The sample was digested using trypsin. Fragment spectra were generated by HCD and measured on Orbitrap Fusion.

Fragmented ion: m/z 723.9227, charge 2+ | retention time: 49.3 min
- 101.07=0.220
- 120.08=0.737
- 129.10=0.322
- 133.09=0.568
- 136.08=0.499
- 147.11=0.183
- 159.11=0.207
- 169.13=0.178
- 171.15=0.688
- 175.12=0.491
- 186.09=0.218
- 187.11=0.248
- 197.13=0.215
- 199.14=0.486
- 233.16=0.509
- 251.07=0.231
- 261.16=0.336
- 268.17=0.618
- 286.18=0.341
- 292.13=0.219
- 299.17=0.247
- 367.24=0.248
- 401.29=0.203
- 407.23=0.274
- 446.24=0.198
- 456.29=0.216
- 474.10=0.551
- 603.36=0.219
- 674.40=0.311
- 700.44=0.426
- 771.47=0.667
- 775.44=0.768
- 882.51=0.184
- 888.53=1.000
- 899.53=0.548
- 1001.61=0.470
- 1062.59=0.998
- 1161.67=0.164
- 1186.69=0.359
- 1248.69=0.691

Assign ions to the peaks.
| m/z | ion |
|---|---|
| 175.12 | y1 |
| 401.29 | y3 |
| 700.44 | y6 |
| 771.47 | y7 |
| 899.53 | y8 |
| 1062.59 | y9 |
| 1248.69 | y11 |
| 199.14 | b2 |
| 286.18 | b3 |
| 882.51 | y8-NH3 |
| 268.17 | b3-H2O |
| 367.24 | b4-H2O |
| 171.15 | a2 |
| 159.11 | int. VS-CO |
| 187.11 | int. VS |
| 292.13 | int. YQ |
| 101.07 | imm Q |
| 136.08 | imm Y |

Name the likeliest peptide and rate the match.
VVSVYQAALDLLR, firm

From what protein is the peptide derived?
Ras-associating and dilute domain-containing protein (RADIL, Q96JH8), residues 612 to 624.

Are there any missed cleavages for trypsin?
Zero.

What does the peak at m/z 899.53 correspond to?
mz=899.53; ion=y8; description=the last 8 residues (QAALDLLR), charge 1+

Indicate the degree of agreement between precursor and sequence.
The theoretical value, m/z 723.9194, yields a relative error of +4.6 ppm.